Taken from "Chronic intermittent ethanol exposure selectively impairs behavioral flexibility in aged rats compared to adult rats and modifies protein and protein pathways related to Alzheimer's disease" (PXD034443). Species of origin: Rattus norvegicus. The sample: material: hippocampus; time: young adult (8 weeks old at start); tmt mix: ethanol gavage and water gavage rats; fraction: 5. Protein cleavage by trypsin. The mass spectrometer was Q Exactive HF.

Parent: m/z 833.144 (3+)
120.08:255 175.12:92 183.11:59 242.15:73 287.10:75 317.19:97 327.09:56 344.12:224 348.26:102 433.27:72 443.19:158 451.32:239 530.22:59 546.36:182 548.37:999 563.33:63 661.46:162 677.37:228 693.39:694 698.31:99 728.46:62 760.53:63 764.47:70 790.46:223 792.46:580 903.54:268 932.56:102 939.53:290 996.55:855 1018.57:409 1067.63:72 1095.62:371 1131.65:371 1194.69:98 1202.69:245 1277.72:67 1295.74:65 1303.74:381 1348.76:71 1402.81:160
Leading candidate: [TMTpro]-QLM[Oxidation]VFGVVTAIDLLNFVAAR
Confidence in the match: 0.99
Modifications: a TMTpro tag on the N-terminus and oxidation on M3 | Chemical formula: C109[13C]7H190N26[15N]2O30S | Calculated mass: 2496.4099 Da | Explained intensity: 74% | Backbone bonds with an ion: 17 of 19 | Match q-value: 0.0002 | Neutral mass: 2496.410 Da | Residues whose order the peaks leave open: F16-V17
Explained peaks:
| m/z | ion |
|---|---|
| 120.08 | imm(F) |
| 175.12 | y1 |
| 242.15 | internal VAA |
| 317.19 | y3 |
| 433.27 | b1 |
| 546.36 | b2 |
| 563.33 | y5 |
| 677.37 | y6 |
| 693.39 | b3 |
| 728.46 | b4-CH4SO |
| 764.47 | a4 |
| 790.46 | y7 |
| 792.46 | b4 |
| 903.54 | y8 |
| 932.56 | b6-CH4SO |
| 939.53 | b5 |
| 996.55 | b6 |
| 1018.57 | y9 |
| 1067.63 | a7 |
| 1095.62 | b7 |
| 1131.65 | y10 |
| 1194.69 | b8 |
| 1202.69 | y11 |
| 1277.72 | b9-H2O |
| 1295.74 | b9 |
| 1303.74 | y12 |
| 1348.76 | b10-H2O |
| 1402.81 | y13 |